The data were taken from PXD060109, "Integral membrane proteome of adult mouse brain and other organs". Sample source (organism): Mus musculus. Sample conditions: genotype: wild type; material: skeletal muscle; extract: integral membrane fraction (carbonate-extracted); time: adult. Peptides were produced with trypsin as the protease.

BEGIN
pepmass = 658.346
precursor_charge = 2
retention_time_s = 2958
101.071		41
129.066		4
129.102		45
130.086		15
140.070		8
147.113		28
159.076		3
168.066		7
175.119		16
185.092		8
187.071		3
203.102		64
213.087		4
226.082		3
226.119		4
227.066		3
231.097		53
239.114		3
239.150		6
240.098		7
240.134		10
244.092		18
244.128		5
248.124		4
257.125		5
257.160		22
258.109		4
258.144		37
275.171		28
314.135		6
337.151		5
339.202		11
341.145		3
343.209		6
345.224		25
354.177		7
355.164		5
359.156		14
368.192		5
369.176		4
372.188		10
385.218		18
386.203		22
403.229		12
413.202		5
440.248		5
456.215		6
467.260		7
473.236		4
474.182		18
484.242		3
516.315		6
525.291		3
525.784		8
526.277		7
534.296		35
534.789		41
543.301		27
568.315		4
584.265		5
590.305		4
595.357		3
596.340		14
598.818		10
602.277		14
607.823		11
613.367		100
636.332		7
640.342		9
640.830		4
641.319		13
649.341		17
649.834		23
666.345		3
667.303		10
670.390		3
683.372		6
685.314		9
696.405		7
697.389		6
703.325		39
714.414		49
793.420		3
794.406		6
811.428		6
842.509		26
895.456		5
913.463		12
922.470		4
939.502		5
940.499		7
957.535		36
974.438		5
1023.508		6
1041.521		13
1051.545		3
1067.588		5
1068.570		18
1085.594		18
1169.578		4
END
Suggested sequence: TEQDKTPLQQK (0.99)
Chemical formula: C55H94N16O21
Intensity explained: 79%
Bond coverage: 10 of 10
Precursor neutral mass: 1314.677 Da
Specificity: one end was not made by the enzyme
What each peak is:
| m/z | ion |
|---|---|
| 101.071 | Imm-Q |
| 129.102 | y1-H2O |
| 130.086 | y1-NH3 |
| 147.113 | y1 |
| 203.102 | a2 |
| 213.087 | b2-H2O |
| 231.097 | b2 |
| 240.098 | internal EQ-H2O |
| 244.092 | internal QD |
| 244.128 | internal DK |
| 257.125 | internal QQ |
| 257.160 | y2-H2O |
| 258.109 | internal EQ |
| 258.144 | y2-NH3 |
| 275.171 | y2 |
| 339.202 | internal PLQ |
| 341.145 | b3-H2O |
| 359.156 | b3 |
| 372.188 | internal QDK |
| 385.218 | y3-H2O |
| 386.203 | y3-NH3 |
| 403.229 | y3 |
| 440.248 | internal TPLQ |
| 467.260 | internal PLQQ |
| 473.236 | internal QDKT |
| 474.182 | b4 |
| 516.315 | y4 |
| 534.296 | y9-H2O++ |
| 534.789 | y9-NH3++ |
| 543.301 | y9++ |
| 584.265 | b5-H2O |
| 596.340 | y5-NH3 |
| 598.818 | y10-H2O++ |
| 602.277 | b5 |
| 607.823 | y10++ |
| 613.367 | y5 |
| 649.341 | parent-H2O++ |
| 649.834 | parent-NH3++ |
| 685.314 | b6-H2O |
| 696.405 | y6-H2O |
| 697.389 | y6-NH3 |
| 703.325 | b6 |
| 714.414 | y6 |
| 842.509 | y7 |
| 895.456 | b8-H2O |
| 913.463 | b8 |
| 957.535 | y8 |
| 1023.508 | b9-H2O |
| 1041.521 | b9 |
| 1067.588 | y9-H2O |
| 1068.570 | y9-NH3 |
| 1085.594 | y9 |
| 1169.578 | b10 |